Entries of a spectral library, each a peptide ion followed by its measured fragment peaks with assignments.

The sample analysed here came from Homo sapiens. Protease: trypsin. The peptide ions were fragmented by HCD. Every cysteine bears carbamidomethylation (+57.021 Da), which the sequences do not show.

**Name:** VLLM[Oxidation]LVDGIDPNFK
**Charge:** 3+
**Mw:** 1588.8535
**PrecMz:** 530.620
113.51:2%
129.16:3%
134.99:3%
143.12:4%
147.11:3% = y1
149.02:3%
150.30:4%
154.77:3%
185.16:10% = a2
198.11:19%
202.08:3%
212.10:5% = int. PN
213.16:10% = b2
229.42:4%
245.13:4%
253.14:8% = y4(2+)
261.13:7% = int. LM[Oxidation]
284.01:6%
294.18:7% = y2
326.24:5% = b3
327.13:4% = int. DPN
374.21:6% = int. LLM[Oxidation]
408.22:5% = y3
453.97:5%
454.98:22%
464.96:6%
465.97:6%
471.66:5%
473.28:25% = b4
482.16:4%
505.27:100% = y4
512.27:4%
558.37:9% = a5
586.36:15% = b5
620.30:43% = y5
757.77:5%
790.40:8%
905.43:30% = y8
906.45:8%
1016.90:5%
Chance of being right: 90%

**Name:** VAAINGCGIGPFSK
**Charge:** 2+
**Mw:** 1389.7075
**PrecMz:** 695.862
101.07:11%
102.06:14%
104.05:11%
115.09:11%
120.08:40% = immonium F
127.09:8%
129.10:36% = y1-H2O
130.09:25% = y1-NH3
136.08:25%
143.12:33% = a2
147.11:36% = y1
157.13:39% = int. AI-CO
159.09:9%
171.11:97% = b2
173.13:8%
183.11:8%
185.13:8% = int. AI
197.13:14%
201.12:12%
211.14:8%
212.10:10%
215.14:11%
216.10:9%
228.13:9% = int. IN
234.15:13% = y2
240.10:8%
242.15:100% = b3
258.11:8%
327.24:13%
478.26:13% = y4
535.29:59% = y5
705.39:10% = y7
815.50:10%
865.42:11% = y8
922.44:38% = y9
926.48:10%
926.95:9%
1036.48:95% = y10
1149.57:14% = y11
1220.61:9% = y12
Chance of being right: 99%

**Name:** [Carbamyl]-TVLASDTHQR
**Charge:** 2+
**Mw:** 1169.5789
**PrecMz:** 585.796
201.12:9%
226.12:69% = b2-H2O
242.19:10%
244.13:35% = b2
253.13:6%
270.18:8%
303.18:7% = y2
329.22:5% = a3
357.21:28% = b3
372.17:6% = y6(2+)
407.69:10% = y7(2+)
428.25:6% = b4
438.22:7%
440.24:5% = y3
464.24:21% = y8(2+)
509.27:6%
513.77:5% = y9(2+)
535.31:5%
541.28:26% = y4
566.80:48%
566.95:10%
572.80:18%
588.35:6%
656.31:15% = y5
734.92:10%
743.34:64% = y6
792.44:6%
797.36:6% = y7-NH3
811.43:10%
814.38:100% = y7
818.43:10%
827.95:34%
875.42:16%
880.46:10%
927.46:52% = y8
978.46:42% = b9-H2O
988.51:5%
991.44:5%
1025.52:6%
1026.52:7% = y9
Chance of being right: 99%

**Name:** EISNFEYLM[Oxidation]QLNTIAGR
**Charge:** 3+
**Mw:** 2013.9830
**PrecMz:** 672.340
101.07:13% = immonium Q
102.06:14% = a1
110.07:13%
120.08:100% = immonium F
129.07:13% = int. AG
129.10:47%
130.09:9%
136.08:54% = immonium Y
143.12:8%
147.11:11%
158.09:12% = y1-NH3
173.13:11% = int. IS-CO
175.12:55% = y1
180.10:12%
185.17:14%
197.13:49%
201.12:37% = int. IS
202.08:13% = int. SN
207.11:9%
215.14:56% = a2
225.12:11% = b2-H2O
229.12:22%
232.14:12% = y2
243.13:10% = b2
277.12:13% = int. FE
303.18:25% = y3
312.15:9% = b3-H2O
325.18:8%
362.02:13%
363.02:14%
416.26:10% = y4
517.30:11% = y5
614.33:12% = y6-NH3
627.39:8%
631.35:81% = y6
744.43:11% = y7
837.48:10%
838.49:29%
855.46:12% = y8-NH3
872.49:24% = y8
Chance of being right: 90%

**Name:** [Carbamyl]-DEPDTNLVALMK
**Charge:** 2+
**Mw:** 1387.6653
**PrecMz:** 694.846
101.07:11%
102.06:42% = immonium E
104.05:11% = immonium M
110.07:12%
120.08:59%
129.10:40% = y1-H2O
130.09:27% = y1-NH3
131.05:11% = a1
136.08:46%
143.12:12%
147.11:48% = y1
155.08:11%
159.04:39% = b1
169.13:13%
173.13:21%
175.12:34%
183.15:12%
185.09:13% = int. PD-CO
187.14:21%
199.18:29%
201.12:45%
210.02:12%
213.09:27% = int. PD
215.14:33%
227.18:11%
228.13:27% = int. NL
229.12:20%
278.15:26% = y2
288.08:11% = b2
462.27:38% = y4
542.30:23% = y10-H2O(2+)
551.30:100% = y10(2+)
573.32:44%
611.98:11%
674.43:20% = y6
686.41:11%
886.51:11%
889.52:30% = y8
1004.53:25% = y9
1101.59:39% = y10
Chance of being right: 90%